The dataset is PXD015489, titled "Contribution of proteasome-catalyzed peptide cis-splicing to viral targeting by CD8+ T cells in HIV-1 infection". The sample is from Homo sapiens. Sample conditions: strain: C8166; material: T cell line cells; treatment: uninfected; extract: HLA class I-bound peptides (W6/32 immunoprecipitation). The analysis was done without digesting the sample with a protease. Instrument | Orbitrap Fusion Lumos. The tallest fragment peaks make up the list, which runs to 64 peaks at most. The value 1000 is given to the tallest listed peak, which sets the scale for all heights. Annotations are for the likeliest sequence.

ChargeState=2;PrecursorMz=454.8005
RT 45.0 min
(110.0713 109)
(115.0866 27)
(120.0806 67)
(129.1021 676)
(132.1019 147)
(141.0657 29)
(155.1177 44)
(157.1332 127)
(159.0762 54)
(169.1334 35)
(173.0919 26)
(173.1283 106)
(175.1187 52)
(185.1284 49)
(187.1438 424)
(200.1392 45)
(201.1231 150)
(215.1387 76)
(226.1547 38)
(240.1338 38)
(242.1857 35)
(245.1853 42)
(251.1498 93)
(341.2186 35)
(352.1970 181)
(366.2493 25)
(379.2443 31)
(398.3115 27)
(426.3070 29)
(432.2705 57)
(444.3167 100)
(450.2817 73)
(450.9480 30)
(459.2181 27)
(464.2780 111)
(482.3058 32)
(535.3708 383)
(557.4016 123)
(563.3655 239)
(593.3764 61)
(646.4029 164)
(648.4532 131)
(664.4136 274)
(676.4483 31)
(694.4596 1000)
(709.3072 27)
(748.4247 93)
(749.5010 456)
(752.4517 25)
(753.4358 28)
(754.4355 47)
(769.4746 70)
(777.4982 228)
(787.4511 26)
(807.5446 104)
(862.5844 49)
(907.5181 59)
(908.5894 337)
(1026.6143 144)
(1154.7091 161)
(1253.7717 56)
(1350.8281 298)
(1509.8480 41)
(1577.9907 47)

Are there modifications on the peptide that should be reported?
The answer is no.

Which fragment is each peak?
H immonium 110.07 | y1 132.10 | a2 187.14 | b2 215.14 | y2 245.19 | b3 352.20 | HLK internal 379.24 | y4-H2O 426.31 | y4 444.32 | HLKA internal 450.28 | y5 557.40 | b5 593.38 | b6-H2O 646.40 | b6 664.41 | y6 694.46 | a7 749.50 | b7 777.50 | y7 807.54 | precursor 908.59

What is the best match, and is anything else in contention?
* TLHLKAIL [0.99]